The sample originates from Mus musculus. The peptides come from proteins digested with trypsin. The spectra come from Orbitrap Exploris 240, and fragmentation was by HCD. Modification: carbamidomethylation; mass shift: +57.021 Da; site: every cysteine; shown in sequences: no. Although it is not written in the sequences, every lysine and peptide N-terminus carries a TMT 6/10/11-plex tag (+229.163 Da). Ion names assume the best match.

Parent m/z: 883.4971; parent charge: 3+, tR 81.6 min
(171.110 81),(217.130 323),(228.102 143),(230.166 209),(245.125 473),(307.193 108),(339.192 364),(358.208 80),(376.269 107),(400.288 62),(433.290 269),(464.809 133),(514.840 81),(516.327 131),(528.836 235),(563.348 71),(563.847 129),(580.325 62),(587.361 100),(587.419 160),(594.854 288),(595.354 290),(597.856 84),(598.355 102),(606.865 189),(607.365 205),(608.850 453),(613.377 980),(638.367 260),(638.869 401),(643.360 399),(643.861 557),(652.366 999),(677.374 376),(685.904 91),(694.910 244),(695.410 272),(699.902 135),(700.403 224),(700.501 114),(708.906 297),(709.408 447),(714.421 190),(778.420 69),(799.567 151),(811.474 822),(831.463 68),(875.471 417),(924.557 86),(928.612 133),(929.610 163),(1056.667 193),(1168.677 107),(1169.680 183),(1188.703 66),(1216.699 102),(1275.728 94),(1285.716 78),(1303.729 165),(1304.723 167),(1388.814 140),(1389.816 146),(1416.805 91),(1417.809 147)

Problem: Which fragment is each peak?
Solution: y_1 +K 376.269, y_2 +G 433.290, y_3 +M[Oxidation] 580.325, y_4 +P 677.374, y_4^2 339.192, y_5 +T 778.420, y_6 +P 875.471, b_1 +K 587.419, b_2 +L 700.501, b_3 +V 799.567, b_3^2 400.288, b_4 +E 928.612, b_4^2 464.809, b_5 +Q 1056.667, b_5^2 528.836, b_6 +C 1216.699, b_6^2 608.850, b_7 +S 1303.729, b_7^2 652.366, b_8 +L 1416.805, b_8^2 708.906, y_3-CH4SO 516.327, y_4-CH4SO 613.377, y_4-CH4SO^2 307.193, y_5-CH4SO 714.421, y_6-CH4SO 811.474, y_7-CH4SO 924.557, y_9-CH4SO 1168.677, b_7-H2O 1285.716, b_7-H2O^2 643.360, b_8-H2O^2 699.902, a_6 1188.703, a_7 1275.728, a_8 1388.814, int. PF-CO 217.130, int. PF 245.125, int. LPF 358.208, intact tag 230.166, b_7-H2O^2+i 643.861, b_8-H2O^2+i 700.403, b_8^2+i 709.408, b_7+i 1304.723, a_8+i 1389.816, b_8+i 1417.809

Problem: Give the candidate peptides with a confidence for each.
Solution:
- KLVEQCSLPFLPTPM[Oxidation]GK | 0.99

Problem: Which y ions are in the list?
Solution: y1, y2, y3, y4, y5 and y6.